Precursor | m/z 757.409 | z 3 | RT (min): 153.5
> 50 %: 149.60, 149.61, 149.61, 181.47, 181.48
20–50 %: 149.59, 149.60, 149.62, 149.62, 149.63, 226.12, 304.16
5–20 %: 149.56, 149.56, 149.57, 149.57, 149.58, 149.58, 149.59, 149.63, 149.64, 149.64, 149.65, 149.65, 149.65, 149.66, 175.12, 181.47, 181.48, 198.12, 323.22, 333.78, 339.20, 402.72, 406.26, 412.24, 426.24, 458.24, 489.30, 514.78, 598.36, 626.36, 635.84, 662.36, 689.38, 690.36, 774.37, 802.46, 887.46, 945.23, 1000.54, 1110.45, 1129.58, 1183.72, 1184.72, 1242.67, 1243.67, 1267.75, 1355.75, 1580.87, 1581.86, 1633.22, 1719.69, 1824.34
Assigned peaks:
mz,ion
175.12,y1
304.16,y2
406.26,b1
458.24,b5++
489.30,b2-CH4SO
514.78,b6++
626.36,b3-CH4SO
635.84,b8++
662.36,a3
690.36,b3
774.37,y6
887.46,y7
1000.54,y8
1129.58,y9
1242.67,y10
1243.67,y10 isotope
1355.75,y11
1580.87,y13
1581.86,y13 isotope
Likeliest peptide: [+304.2071]-TM[+15.9949]HPQLLELLNQLDER
Confidence in the match: high, 95%
Mods: a TMTpro tag on the N-terminus and oxidation on M2; Intensity explained: 23%; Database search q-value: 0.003; Observed mass: 2269.205 Da; Specificity: one end was not made by the enzyme; Order not shown by the fragments: M2-H3, P4-Q5, N11-D14

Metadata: Organisms in this study: Homo sapiens and Mus musculus. Conditions of this sample: run type: fraction series; material: hippocampus; tmt channels: wild type and Crbn knockout mice (4 each); fraction: 14. The protein sample was treated with trypsin for digestion. These are HCD spectra acquired on Orbitrap Eclipse.